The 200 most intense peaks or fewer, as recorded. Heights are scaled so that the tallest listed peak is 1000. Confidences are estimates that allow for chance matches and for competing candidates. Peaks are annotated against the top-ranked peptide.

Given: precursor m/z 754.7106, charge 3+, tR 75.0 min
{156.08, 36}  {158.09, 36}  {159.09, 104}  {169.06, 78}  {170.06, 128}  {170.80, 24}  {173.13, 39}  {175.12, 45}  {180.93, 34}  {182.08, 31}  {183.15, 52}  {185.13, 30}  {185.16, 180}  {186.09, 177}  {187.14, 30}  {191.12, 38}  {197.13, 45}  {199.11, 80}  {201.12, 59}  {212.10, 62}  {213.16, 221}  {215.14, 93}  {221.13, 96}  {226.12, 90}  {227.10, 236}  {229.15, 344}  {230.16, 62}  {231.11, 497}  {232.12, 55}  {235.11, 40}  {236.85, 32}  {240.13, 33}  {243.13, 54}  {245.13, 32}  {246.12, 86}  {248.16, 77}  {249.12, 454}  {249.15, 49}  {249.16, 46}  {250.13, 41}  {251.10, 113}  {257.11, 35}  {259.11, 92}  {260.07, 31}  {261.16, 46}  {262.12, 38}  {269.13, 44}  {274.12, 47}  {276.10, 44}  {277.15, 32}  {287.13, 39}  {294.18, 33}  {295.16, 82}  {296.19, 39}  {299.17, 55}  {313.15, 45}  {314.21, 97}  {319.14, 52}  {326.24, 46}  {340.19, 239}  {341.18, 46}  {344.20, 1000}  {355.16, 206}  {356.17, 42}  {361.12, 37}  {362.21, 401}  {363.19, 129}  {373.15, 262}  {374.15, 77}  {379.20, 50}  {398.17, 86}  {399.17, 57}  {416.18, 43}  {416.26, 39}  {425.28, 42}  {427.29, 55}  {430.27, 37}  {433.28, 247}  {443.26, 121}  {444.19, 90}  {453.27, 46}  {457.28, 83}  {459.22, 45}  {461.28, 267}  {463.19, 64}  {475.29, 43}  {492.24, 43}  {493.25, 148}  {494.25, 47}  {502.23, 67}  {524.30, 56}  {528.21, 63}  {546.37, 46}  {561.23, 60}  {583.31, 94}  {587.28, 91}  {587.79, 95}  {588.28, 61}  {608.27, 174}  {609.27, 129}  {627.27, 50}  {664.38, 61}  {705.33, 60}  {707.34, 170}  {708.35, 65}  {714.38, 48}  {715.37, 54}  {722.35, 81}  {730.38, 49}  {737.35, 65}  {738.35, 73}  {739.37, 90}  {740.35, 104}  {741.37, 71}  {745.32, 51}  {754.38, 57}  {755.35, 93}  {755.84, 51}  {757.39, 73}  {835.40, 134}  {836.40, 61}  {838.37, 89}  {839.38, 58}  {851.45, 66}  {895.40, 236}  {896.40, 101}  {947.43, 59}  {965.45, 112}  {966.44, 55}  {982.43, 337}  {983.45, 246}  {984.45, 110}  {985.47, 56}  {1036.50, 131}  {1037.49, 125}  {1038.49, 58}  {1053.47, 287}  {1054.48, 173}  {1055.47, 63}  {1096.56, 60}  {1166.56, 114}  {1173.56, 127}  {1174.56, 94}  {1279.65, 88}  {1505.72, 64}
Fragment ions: y2 +TK = 248.16 | y3 +M = 379.20 | y4 +N = 493.25 | y5 +D = 608.27 | y6 +V = 707.34 | y7 +M = 838.37 | y8 +G = 895.40 | y9 +S = 982.43 | y10 +A = 1053.47 | y11 +L = 1166.56 | y12 +L = 1279.65 | y14 +PE = 1505.72 | b2 +GQ = 186.09 | b3 +T = 287.13 | b4 +E = 416.18 | b7 +GK(+43.01)I = 757.39 | b9^2 +PE = 492.24 | b10 +L = 1096.56 | b2-17 = 169.06 | b3-18 = 269.13 | b4-18 = 398.17 | b6-17 = 627.27 | b7-18 = 739.37 | b7-17 = 740.35 | a2 = 158.09 | int. IPE = 340.19 | int. DNM = 361.12 | int. IPEL = 453.27 | int. TEGK(+43.01) = 459.22 | y4+i = 494.25 | y6+i = 708.35 | y7+i = 839.38 | y8+i = 896.40 | y10+i = 1054.48
ID: GQTEGK(+43.01)IPELLASGMVDNMTK, probability 90%
Molecular formula: C94H160N26O34S2
Monoisotopic mass: 2261.1032 Da
Precursor mass error: +3.0 ppm
Share of listed intensity explained: 25%
Bond coverage: 15 of 20
Source protein: Leukocyte elastase inhibitor (SERPINB1, P30740)
Position in protein: 138-158
Protein's organism: Homo sapiens
Residues whose order the peaks leave open: G1-Q2, G5-I7, P8-E9, T20-K21

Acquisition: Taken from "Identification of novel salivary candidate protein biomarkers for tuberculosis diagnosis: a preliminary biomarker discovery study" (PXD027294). Taxonomy: Homo sapiens. Conditions of this sample: material: saliva. Peptides were generated by digestion with trypsin. Instrument and fragmentation method: Q Exactive, HCD.